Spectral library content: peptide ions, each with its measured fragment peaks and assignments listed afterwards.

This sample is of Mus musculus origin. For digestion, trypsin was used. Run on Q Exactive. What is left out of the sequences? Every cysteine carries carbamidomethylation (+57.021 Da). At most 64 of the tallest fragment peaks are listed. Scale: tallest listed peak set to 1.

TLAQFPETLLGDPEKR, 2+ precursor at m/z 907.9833
129.094	0.14
130.075	0.08
136.076	0.13
143.112	0.07
147.101	0.08
159.097	0.19
169.120	0.10
171.095	0.09
173.124	0.06
175.110	0.23
183.094	0.08
185.121	0.08
187.131	0.46
197.128	0.06 (b_2-H2O)
199.122	0.11
200.105	0.26 (internal AQ)
201.116	0.08
215.139	0.39 (b_2)
216.110	0.14
226.117	0.06
227.133	0.09
228.130	0.07
230.116	0.05
240.116	0.06
244.121	0.12
248.145	0.06
268.152	0.09
270.143	0.07
276.167	0.10
286.173	0.15 (b_3)
303.204	0.23
313.178	0.05
341.200	0.10
343.131	0.08
344.177	0.06
414.235	0.17 (b_4)
456.202	0.06
516.282	0.07
529.308	1.00 (y_4)
533.307	0.06 (a_5)
543.293	0.05 (b_5-H2O)
561.303	0.10 (b_5)
627.837	0.11 (y_11²⁺)
631.340	0.33
701.361	0.24 (y_6)
705.317	0.06
726.368	0.07
755.373	0.08
768.398	0.09
814.443	0.15 (y_7)
839.435	0.09
879.408	0.06
927.521	0.10 (y_8)
974.447	0.06
992.466	0.06
1010.501	0.06
1028.574	0.10 (y_9)
1091.530	0.09
1157.623	0.06 (y_10)
1233.521	0.06
1254.667	1.00 (y_11)
1313.621	0.06
1401.736	0.19 (y_12)
1509.748	0.10
Conf.: confident

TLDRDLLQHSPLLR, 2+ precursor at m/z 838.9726
120.080	0.12
129.097	0.17
130.066	0.35
132.081	0.11
136.075	0.11
143.109	0.07
147.112	0.09
157.081	0.06
159.093	1.00
160.071	0.14
169.108	0.06
170.059	0.10
171.121	0.18
173.103	0.08
175.117	0.44 (y_1)
178.053	0.12
181.042	0.06
183.128	0.07
187.125	0.19
199.145	0.14
201.123	0.06
202.082	0.10
210.025	0.16
215.138	0.06 (b_2)
216.098	0.11
228.145	0.06
244.123	0.08
258.151	0.13
270.147	0.11
305.181	0.08
481.312	0.06 (y_4-NH3)
486.267	0.06 (b_4)
498.339	0.10 (y_4)
516.217	0.06
518.368	0.07
585.370	0.08 (y_5)
601.295	0.14 (b_5)
605.323	0.08
653.302	0.09
674.395	0.21 (y_11²⁺)
692.351	0.11
695.373	0.06 (b_12²⁺)
702.863	0.10
722.429	0.10 (y_6)
781.610	0.06
805.442	0.12
816.952	0.12
829.970	0.08 (p-H2O²⁺)
830.470	0.20 (p-NH3²⁺)
843.381	0.07
850.483	0.06 (y_7)
926.414	0.08
955.516	0.08 (b_8)
963.574	0.06 (y_8)
970.607	0.09
1066.055	0.06
1076.668	0.14 (y_9)
1077.655	0.09
1080.551	0.08
1179.602	0.09 (b_10)
1181.588	0.09
1182.577	0.07
1191.678	0.07 (y_10)
1503.840	0.07
Conf.: confident

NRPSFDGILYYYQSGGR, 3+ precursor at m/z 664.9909
147.109	0.21
156.076	0.29
157.105	0.18
159.093	0.55
169.108	0.20
171.122	0.20
173.118	0.32
175.112	0.29
178.053	0.18
181.091	0.18
184.076	0.24
185.117	0.26
187.116	0.26
195.066	0.19
197.117	0.18
199.155	0.37
201.119	0.21
212.077	0.41
227.140	0.19
229.096	0.57
242.123	0.21
244.139	0.21
249.153	0.19
258.132	0.15
260.117	1.00
262.134	0.29
299.144	0.26
375.129	0.16
376.192	0.31 (y_4)
385.192	0.21
392.155	0.34
400.197	0.25
405.223	0.32
406.222	0.56
484.253	0.19
504.253	0.32 (y_5)
550.300	0.22
566.363	0.22
567.236	0.15
580.287	0.16
652.276	0.17
667.314	0.72 (y_6)
670.288	0.17
717.329	0.27 (b_6)
736.375	0.16
737.380	0.17
765.367	0.27
769.405	0.19
774.350	0.69 (b_7)
783.378	0.29
823.409	0.45
830.377	0.76 (y_7)
859.440	0.44 (a_8)
887.434	0.76 (b_8)
896.467	0.15
913.496	0.15
936.492	0.28
972.530	0.22 (a_9)
973.555	0.15
993.441	0.72 (y_8)
1000.522	0.45 (b_9)
1099.541	0.20
1106.525	0.19 (y_9)
1163.587	0.17 (b_10)
Conf.: confident

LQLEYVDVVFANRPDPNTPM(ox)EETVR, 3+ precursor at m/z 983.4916
208.098	0.11
213.151	0.05
214.143	0.14
215.135	0.08
225.123	0.29 (b_2-NH3)
226.137	0.04
233.131	0.15
242.150	1.00 (b_2)
243.143	0.21
261.127	0.10
277.140	0.04
355.231	0.26 (b_3)
371.191	0.11 (internal QLE)
375.236	0.06 (y_3)
378.169	0.06 (internal YVD)
389.185	0.22
406.198	0.14 (internal LEY)
484.273	0.12 (b_4)
504.279	0.08 (y_4)
505.271	0.04 (internal LEYV)
517.231	0.06
534.256	0.05 (internal QLEY)
619.363	0.06
633.322	0.05 (y_5)
647.340	0.06 (b_5)
701.332	0.11 (y_12²⁺)
747.442	0.05
787.394	0.06
800.406	0.11
813.395	0.05
871.910	0.06 (y_15²⁺)
877.408	0.05 (y_7)
899.475	0.13
913.445	0.10 (y_16-CH4SO²⁺)
932.491	0.04
945.446	0.13 (y_16²⁺)
962.981	0.13 (y_17-CH4SO²⁺)
964.017	0.08
994.982	0.15 (y_17²⁺)
1012.517	0.14 (y_18-CH4SO²⁺)
1014.502	0.22
1044.515	0.12 (y_18²⁺)
1070.029	0.17 (y_19-CH4SO²⁺)
1102.026	0.25 (y_19²⁺)
1109.533	0.05
1113.568	0.17
1119.562	0.15 (y_20-CH4SO²⁺)
1125.555	0.84 (y_10-CH4SO)
1151.564	0.17 (y_20²⁺)
1171.561	0.05 (y_10-H2O)
1189.553	0.73 (y_10)
1201.099	0.15 (y_21-CH4SO²⁺)
1201.593	0.24 (y_21-CH4SO²⁺ M+1)
1233.106	0.15 (y_21²⁺)
1265.623	0.15 (y_22-CH4SO²⁺)
1276.633	0.23
1297.622	0.13 (y_22²⁺)
1322.164	0.25 (y_23-CH4SO²⁺)
1337.630	0.06 (y_12-CH4SO)
1354.163	0.21 (y_23²⁺)
1401.646	0.06 (y_12)
1405.676	0.18
1423.760	0.08
1518.758	0.30
Conf.: confident

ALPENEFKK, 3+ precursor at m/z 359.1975
75.051	0.06
84.075	0.28
85.060	0.02
86.097	1.00 (imm. L/I)
87.085	0.09
88.039	0.03
101.085	0.03
102.066	0.08
106.032	0.05
110.070	0.04
112.087	0.02
120.081	0.11 (imm. F)
127.083	0.02
129.101	0.32 (y_1-H2O)
130.087	0.14 (y_1-NH3)
136.073	0.09
143.115	0.12
144.080	0.02
147.110	0.15 (y_1)
157.133	0.48 (a_2)
158.116	0.06
159.093	0.02
163.075	0.05
171.107	0.04
173.122	0.03
175.115	0.12
178.052	0.02
185.136	0.15
186.105	0.02
187.132	0.05
189.086	0.03
197.124	0.03
199.112	0.13
201.123	0.02
213.143	0.02
215.139	0.09
226.099	0.03
227.106	0.09
228.130	0.03
243.131	0.02
244.110	0.06
261.154	0.02
262.152	0.02
275.206	0.04 (y_2)
276.174	0.04
286.180	0.02
341.140	0.08
375.234	0.03
385.216	0.02
391.157	0.02 (internal NEF)
422.275	0.03 (y_3)
441.244	0.03
446.229	0.07 (y_7²⁺)
459.264	0.02
470.191	0.05
476.280	0.10
531.285	0.02
545.300	0.03
571.353	0.02
587.309	0.02
602.324	0.02
605.322	0.05
665.358	0.04 (y_5)
794.399	0.05 (y_6)
Conf.: confident